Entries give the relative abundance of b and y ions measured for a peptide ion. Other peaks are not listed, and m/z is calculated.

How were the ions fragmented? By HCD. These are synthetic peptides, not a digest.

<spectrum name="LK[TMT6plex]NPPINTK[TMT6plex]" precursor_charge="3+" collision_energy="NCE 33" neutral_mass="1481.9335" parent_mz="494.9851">
<mass>293.20 341.73 376.28 390.25 401.26 446.79 449.78 471.35 477.32 585.39 591.37 704.45 801.50</mass>
<abundance>8 8 27 12 13 4 100 24 17 70 52 19 29</abundance>
<ann>"b3^2" "b4^2" "y1" "b5^2" "y5^2" "b6^2" "y6^2" "b2" "y2" "b3" "y3" "y4" "y5"</ann>
</spectrum>

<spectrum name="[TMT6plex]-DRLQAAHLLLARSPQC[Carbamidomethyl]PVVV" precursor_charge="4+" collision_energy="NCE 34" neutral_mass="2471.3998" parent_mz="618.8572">
<mass>118.09 217.15 341.20 345.20 378.89 413.28 416.59 442.76 454.28 511.29 529.99 559.00 567.83 591.35 624.37 634.04 658.04 680.92 687.38 716.44 719.74 752.76 794.49 838.00 884.52 950.56 1030.57 1128.63</mass>
<abundance>10 23 3 2 6 2 7 4 2 50 6 5 34 2 19 65 5 6 100 2 9 20 1 1 2 5 2 1</abundance>
<ann>"y1" "y2" "b7^3" "b1" "b8^3" "y4" "b9^3" "b6^2" "b10^3" "b7^2" "b12^3" "b13^3" "b8^2" "b14^3" "b9^2" "b15^3" "y18^3" "b10^2" "b16^3" "b11^2" "b17^3" "b18^3" "b12^2" "b13^2" "b6" "b15^2" "b16^2" "b18^2"</ann>
</spectrum>

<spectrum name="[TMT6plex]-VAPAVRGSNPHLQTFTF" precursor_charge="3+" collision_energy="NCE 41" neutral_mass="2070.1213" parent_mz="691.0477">
<mass>166.09 267.13 329.24 400.28 412.27 484.30 541.32 568.37 589.85 658.38 667.43 714.92 778.95 1081.63</mass>
<abundance>5 6 7 9 2 4 100 5 21 36 2 8 3 2</abundance>
<ann>"y1" "y2" "b1" "b2" "b6^2" "b8^2" "b9^2" "b4" "b10^2" "b11^2" "b5" "b12^2" "b13^2" "b9"</ann>
</spectrum>

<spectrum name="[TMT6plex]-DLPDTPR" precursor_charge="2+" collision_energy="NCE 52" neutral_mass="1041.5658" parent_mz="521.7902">
<mass>175.12 272.17 345.20 373.22 458.28 488.25 555.33 585.30 670.36 698.38</mass>
<abundance>49 22 100 25 35 2 2 3 18 8</abundance>
<ann>"y1" "y2" "b1" "y3" "b2" "y4" "b3" "y5" "b4" "y6"</ann>
</spectrum>

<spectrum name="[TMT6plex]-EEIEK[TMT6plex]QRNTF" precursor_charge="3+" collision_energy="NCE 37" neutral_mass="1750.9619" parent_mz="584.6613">
<mass>166.09 267.13 359.21 488.26 511.80 537.28 544.32 576.32 601.34 608.35 632.86 686.40 697.39 730.38 1151.64</mass>
<abundance>24 16 35 84 51 11 100 14 46 70 41 8 38 38 5</abundance>
<ann>"y1" "y2" "b1" "b2" "y6^2" "y4" "b5^2" "y7^2" "b3" "b6^2" "y8^2" "b7^2" "y9^2" "b4" "y7"</ann>
</spectrum>

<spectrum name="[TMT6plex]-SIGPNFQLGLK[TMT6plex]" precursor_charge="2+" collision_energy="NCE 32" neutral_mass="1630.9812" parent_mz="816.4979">
<mass>317.20 376.28 430.29 487.31 489.36 546.38 573.35 584.36 601.86 658.40 659.47 698.40 787.52 845.47 934.59 973.53 1048.64 1086.61 1143.64 1145.69 1202.71 1256.72 1315.79</mass>
<abundance>81 87 100 65 18 96 8 2 5 8 58 26 31 24 20 44 7 33 19 39 81 25 23</abundance>
<ann>"b1" "y1" "b2" "b3" "y2" "y3" "y8^2" "b4" "y9^2" "y10^2" "y4" "b5" "y5" "b6" "y6" "b7" "y7" "b8" "b9" "y8" "y9" "b10" "y10"</ann>
</spectrum>

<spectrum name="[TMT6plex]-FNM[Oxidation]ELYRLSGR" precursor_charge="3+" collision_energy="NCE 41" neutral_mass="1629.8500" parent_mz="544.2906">
<mass>175.12 232.14 294.68 319.17 376.21 377.24 432.26 432.76 491.28 497.28</mass>
<abundance>58 18 6 41 6 64 59 17 100 7</abundance>
<ann>"y1" "y2" "y5^2" "y3" "y6^2" "b1" "y4" "y7^2" "b2" "y8^2"</ann>
</spectrum>

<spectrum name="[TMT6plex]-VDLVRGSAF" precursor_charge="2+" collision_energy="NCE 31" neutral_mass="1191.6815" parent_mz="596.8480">
<mass>166.09 237.12 329.24 406.76 435.27 444.27 478.79 514.31 537.28 557.35 636.35 656.42 749.43 864.46</mass>
<abundance>28 20 27 46 7 100 14 33 9 43 9 54 100 58</abundance>
<ann>"y1" "y2" "b1" "b5^2" "b6^2" "b2" "b7^2" "b8^2" "y5" "b3" "y6" "b4" "y7" "y8"</ann>
</spectrum>